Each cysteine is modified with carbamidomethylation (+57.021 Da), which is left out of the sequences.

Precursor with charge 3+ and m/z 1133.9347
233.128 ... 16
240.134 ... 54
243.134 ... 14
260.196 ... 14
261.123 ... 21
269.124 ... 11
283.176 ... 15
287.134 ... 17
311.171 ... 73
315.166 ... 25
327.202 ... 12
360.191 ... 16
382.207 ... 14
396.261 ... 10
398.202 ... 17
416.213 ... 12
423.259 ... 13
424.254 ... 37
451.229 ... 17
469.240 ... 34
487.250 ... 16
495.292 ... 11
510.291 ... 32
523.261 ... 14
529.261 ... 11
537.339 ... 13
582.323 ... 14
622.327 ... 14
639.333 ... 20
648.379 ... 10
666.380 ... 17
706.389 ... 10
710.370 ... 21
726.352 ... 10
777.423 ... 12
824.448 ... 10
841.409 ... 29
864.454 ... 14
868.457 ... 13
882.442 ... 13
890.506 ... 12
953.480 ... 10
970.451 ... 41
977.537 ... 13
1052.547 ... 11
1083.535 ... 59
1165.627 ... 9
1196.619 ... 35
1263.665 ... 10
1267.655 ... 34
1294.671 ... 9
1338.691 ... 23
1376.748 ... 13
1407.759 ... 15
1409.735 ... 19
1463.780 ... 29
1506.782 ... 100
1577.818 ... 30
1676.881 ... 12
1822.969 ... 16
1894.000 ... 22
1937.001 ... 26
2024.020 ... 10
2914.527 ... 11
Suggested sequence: TVNTALEIVNLHASPYVAPAAAIIEMAESYLK (secure, 99%)
Mods: none
Chemical formula: C154H247N37O47S
Theoretical neutral mass: 3398.7796 Da
Share of listed intensity explained: 77%
Backbone bonds with an ion: 20 of 31
Protein match: L-lactate dehydrogenase (PF3D7_1324900, Q76NM3)
Residues whose order the peaks leave open: T1-N3, L6-A13, P15-Y16, L31-K32
Labelled peaks:
233.128 ... 16 "int PY-CO"
240.134 ... 54 "int APA"
243.134 ... 14 "int LE"
260.196 ... 14 "y2"
261.123 ... 21 "int PY"
269.124 ... 11 "int NTA-H2O"
283.176 ... 15 "unassigned"
287.134 ... 17 "int NTA"
311.171 ... 73 "int APAA"
315.166 ... 25 "b3"
327.202 ... 12 "int IVN"
360.191 ... 16 "int PYV"
382.207 ... 14 "unassigned"
396.261 ... 10 "unassigned"
398.202 ... 17 "b4-H2O"
416.213 ... 12 "b4"
423.259 ... 13 "y3"
424.254 ... 37 "int PAAAI"
451.229 ... 17 "unassigned"
469.240 ... 34 "b5-H2O"
487.250 ... 16 "b5"
495.292 ... 11 "unassigned"
510.291 ... 32 "y4"
523.261 ... 14 "unassigned"
529.261 ... 11 "unassigned"
537.339 ... 13 "int PAAAII"
582.323 ... 14 "b6-H2O"
622.327 ... 14 "unassigned"
639.333 ... 20 "y5"
648.379 ... 10 "unassigned"
666.380 ... 17 "unassigned"
706.389 ... 10 "unassigned"
710.370 ... 21 "y6"
726.352 ... 10 "unassigned"
777.423 ... 12 "unassigned"
824.448 ... 10 "b8-H2O"
841.409 ... 29 "y7"
864.454 ... 14 "unassigned"
868.457 ... 13 "unassigned"
882.442 ... 13 "unassigned"
890.506 ... 12 "unassigned"
953.480 ... 10 "unassigned"
970.451 ... 41 "y8"
977.537 ... 13 "unassigned"
1052.547 ... 11 "unassigned"
1083.535 ... 59 "y9"
1165.627 ... 9 "unassigned"
1196.619 ... 35 "y10"
1263.665 ... 10 "unassigned"
1267.655 ... 34 "y11"
1294.671 ... 9 "unassigned"
1338.691 ... 23 "y12"
1376.748 ... 13 "b13"
1407.759 ... 15 "unassigned"
1409.735 ... 19 "y13"
1463.780 ... 29 "b14"
1506.782 ... 100 "y14"
1577.818 ... 30 "y15"
1676.881 ... 12 "y16"
1822.969 ... 16 "b17"
1894.000 ... 22 "b18"
1937.001 ... 26 "y18"
2024.020 ... 10 "y19"
2914.527 ... 11 "unassigned"

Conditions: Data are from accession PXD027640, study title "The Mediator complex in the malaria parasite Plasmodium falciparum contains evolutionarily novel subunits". Organism of origin: Plasmodium falciparum 3D7. Recorded for this sample: strain: 3D7; genotype: PfMed31 HA-tagged; treatment: bait: PfMed31-HA. Proteolytic enzyme: trypsin. The mass spectrometer used for acquisition was Q Exactive.